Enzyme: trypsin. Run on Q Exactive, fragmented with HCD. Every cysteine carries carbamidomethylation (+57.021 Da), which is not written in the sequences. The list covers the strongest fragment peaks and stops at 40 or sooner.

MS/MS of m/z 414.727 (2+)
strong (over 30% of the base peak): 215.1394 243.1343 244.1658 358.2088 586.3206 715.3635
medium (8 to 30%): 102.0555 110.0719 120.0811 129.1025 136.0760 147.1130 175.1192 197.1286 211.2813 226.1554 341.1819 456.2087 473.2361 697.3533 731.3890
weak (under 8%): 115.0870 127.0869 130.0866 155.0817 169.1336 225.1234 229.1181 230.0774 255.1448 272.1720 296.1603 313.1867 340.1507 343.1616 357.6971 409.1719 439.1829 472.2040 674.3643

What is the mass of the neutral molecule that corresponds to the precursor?
The calculation (m/z − 1.00728) × 2 returns 827.439 Da.

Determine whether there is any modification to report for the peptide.
The answer is no.

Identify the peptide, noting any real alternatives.
  IELDNPK (0.99)

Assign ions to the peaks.
imm E	102.0555
y1-H2O	129.1025
y1-NH3	130.0866
y1	147.1130
a2	215.1394
b2-H2O	225.1234
y2-H2O	226.1554
internal LD	229.1181
internal DN	230.0774
b2	243.1343
y2	244.1658
y3-NH3	341.1819
internal LDN	343.1616
y3	358.2088
y4-NH3	456.2087
internal ELDN	472.2040
y4	473.2361
y5	586.3206
y6-H2O	697.3533
y6	715.3635

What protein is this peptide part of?
Vitellogenin domain-containing protein (BOX15_Mlig024341g3, A0A267GF58), residues 3571 to 3577; number of other genes with the same peptide: 2.

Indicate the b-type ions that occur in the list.
b2.

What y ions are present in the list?
y1, y2, y3, y4, y5 and y6.

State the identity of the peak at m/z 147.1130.
Peak m/z 147.1130 -> y1: the last residue (K), charge 1+.